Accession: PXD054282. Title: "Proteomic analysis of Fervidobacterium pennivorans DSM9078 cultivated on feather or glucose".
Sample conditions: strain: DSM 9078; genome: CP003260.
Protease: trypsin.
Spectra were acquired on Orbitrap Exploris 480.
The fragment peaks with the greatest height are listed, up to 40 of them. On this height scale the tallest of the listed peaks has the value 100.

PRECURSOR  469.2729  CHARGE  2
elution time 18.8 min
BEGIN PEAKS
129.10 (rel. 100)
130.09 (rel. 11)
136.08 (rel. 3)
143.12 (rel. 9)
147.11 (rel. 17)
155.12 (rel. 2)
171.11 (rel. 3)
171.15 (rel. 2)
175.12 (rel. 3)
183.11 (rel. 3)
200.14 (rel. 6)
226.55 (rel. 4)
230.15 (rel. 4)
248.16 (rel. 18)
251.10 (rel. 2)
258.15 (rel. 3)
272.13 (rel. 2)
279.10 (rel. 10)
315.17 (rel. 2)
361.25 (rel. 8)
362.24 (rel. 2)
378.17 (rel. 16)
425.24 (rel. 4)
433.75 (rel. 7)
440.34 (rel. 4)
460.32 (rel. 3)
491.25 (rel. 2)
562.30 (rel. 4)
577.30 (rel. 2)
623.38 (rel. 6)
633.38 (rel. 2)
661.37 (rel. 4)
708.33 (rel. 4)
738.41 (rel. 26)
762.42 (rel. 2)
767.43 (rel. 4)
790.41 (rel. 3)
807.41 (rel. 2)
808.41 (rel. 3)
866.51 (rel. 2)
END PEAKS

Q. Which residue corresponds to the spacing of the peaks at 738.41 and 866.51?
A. The match is lysine (K): gap 128.10, residue mass 128.09.

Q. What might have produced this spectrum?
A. AKDYVITK
Certainty: 0.99
Alternatives: none

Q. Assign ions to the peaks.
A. 129.10 [y1-H2O] | 130.09 [y1-NH3] | 136.08 [imm Y] | 147.11 [y1] | 183.11 [b2-NH3] | 200.14 [b2] | 230.15 [y2-H2O] | 248.16 [y2] | 315.17 [b3] | 361.25 [y3] | 378.17 [int. DYV] | 425.24 [y7-NH3 2+] | 433.75 [y7 2+] | 491.25 [int. DYVI] | 577.30 [b5] | 623.38 [y5] | 738.41 [y6] | 866.51 [y7]